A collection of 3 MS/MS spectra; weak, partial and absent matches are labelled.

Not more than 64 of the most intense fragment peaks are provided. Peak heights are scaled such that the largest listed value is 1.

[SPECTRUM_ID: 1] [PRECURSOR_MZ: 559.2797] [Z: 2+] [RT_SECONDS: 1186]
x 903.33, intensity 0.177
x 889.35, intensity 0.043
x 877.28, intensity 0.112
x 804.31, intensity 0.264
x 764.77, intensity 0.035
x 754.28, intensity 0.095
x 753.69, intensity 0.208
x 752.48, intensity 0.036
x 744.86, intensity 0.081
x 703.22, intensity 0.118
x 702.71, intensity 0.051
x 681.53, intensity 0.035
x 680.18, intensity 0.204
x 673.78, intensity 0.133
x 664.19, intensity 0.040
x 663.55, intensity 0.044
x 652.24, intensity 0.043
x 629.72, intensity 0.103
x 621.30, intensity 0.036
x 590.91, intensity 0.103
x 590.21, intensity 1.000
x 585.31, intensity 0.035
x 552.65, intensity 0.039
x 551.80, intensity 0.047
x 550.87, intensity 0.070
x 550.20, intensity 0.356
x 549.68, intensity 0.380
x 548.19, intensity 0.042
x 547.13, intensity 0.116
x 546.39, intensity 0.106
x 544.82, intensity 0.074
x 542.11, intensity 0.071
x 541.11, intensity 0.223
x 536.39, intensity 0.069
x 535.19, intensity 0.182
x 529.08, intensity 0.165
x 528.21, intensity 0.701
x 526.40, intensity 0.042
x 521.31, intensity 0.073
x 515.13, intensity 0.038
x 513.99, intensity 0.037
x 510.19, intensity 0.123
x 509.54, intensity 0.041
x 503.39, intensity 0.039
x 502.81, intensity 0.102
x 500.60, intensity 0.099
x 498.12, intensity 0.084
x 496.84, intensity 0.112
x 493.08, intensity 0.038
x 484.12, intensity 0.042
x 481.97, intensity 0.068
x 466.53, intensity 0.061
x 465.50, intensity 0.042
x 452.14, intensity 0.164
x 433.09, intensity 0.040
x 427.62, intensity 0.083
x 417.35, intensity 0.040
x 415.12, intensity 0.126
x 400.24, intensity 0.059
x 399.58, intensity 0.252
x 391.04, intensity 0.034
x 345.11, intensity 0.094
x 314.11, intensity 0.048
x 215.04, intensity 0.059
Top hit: VDVTLPSSYH, almost certain
Monoisotopic mass: 1116.5451 Da; Precursor error: -0.3 ppm; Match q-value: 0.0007; Species: Homo sapiens; Neutral mass: 1116.545 Da; Cleavage: one end was not made by the enzyme; Order taken from the database: V1-D2, S7-H10
Fragment ions: 493.08 (y4), 590.21 (y5 +P), 703.22 (y6 +L), 804.31 (y7 +T), 903.33 (y8 +V), 452.14 (y8(2+)), 215.04 (b2 +VD), 314.11 (b3 +V), 415.12 (b4 +T), 528.21 (b5 +L), 510.19 (b5-18), 550.20 (parent-18(2+)), 529.08 (b5 M+1)

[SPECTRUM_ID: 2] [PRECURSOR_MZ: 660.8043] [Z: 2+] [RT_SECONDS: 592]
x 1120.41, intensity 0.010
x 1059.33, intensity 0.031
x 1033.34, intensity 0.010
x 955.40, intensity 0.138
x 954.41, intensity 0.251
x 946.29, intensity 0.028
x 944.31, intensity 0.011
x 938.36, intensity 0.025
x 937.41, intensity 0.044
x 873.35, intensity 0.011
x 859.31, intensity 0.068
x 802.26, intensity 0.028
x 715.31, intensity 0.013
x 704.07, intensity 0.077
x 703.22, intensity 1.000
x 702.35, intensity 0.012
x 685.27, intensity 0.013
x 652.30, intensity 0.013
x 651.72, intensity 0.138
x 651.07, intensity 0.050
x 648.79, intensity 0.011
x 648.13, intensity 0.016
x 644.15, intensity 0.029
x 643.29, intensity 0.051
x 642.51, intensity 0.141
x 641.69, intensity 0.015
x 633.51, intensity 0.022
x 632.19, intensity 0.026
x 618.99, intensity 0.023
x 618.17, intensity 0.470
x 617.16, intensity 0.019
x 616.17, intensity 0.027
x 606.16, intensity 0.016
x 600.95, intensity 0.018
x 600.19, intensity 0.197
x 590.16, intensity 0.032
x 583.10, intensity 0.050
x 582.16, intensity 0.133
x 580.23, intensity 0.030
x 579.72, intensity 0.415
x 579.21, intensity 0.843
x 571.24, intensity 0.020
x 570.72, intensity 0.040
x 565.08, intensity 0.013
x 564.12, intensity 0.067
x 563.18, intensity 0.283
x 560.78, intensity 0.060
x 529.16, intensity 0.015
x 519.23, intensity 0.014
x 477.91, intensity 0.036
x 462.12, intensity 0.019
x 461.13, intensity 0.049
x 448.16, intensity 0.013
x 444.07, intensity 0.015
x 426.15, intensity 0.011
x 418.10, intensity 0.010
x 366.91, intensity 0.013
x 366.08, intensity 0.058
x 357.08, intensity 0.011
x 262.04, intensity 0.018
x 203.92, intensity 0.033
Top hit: AESSSGVPGTADSR, almost certain
Monoisotopic mass: 1319.5953 Da; Precursor error: -1.0 ppm; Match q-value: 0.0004; Species: Homo sapiens; Neutral mass: 1319.594 Da; Cleavage: one end was not made by the enzyme; Order taken from the database: A1-E2, P8-D12, S13-R14
Fragment ions: 703.22 (y7), 802.26 (y8 +V), 859.31 (y9 +G), 946.29 (y10 +S), 560.78 (y12(2+) +SS), 618.17 (b7), 1059.33 (b12), 600.19 (b7-18), 590.16 (a7), 651.72 (parent-18(2+)), 618.99 (b7 M+1), 704.07 (y7 M+1)

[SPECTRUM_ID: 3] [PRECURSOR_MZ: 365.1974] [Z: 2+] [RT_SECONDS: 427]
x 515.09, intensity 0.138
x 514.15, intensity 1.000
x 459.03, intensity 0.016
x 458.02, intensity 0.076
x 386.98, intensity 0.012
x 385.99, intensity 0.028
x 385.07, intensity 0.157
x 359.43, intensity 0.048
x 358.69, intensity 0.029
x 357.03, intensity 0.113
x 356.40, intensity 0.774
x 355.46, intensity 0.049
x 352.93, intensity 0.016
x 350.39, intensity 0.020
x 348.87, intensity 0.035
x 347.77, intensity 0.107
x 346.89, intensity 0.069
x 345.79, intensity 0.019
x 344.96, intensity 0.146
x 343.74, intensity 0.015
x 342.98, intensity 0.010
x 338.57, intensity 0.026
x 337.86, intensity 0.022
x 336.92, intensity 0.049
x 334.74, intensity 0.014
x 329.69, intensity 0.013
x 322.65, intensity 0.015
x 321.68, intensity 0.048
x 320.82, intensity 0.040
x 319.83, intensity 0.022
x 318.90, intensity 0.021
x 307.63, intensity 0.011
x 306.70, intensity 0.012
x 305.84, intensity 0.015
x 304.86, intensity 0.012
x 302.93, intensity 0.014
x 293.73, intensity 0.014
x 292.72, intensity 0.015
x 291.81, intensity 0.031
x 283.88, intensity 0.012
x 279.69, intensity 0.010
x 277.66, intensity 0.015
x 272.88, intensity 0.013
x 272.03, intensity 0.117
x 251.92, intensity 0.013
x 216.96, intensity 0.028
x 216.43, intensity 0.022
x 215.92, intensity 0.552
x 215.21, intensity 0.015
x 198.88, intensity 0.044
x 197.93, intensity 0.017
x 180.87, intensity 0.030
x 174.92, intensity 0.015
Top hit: PSSVSPR, about even; or SPSSVPR, less likely
The evidence is split between these peptides.
Neutral mass: 728.380 Da
Fragment ions, assuming the first: 272.03 (b3 or y2), 356.40 (parent-18(2+)), 357.03 (parent-17(2+))

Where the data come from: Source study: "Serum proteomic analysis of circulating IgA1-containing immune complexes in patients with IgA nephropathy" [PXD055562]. Sample species: Homo sapiens. Proteolysis was carried out with trypsin. Mass spectrometer: LTQ Orbitrap Velos. Low-resolution MS/MS; allow 0.5 m/z on fragment masses.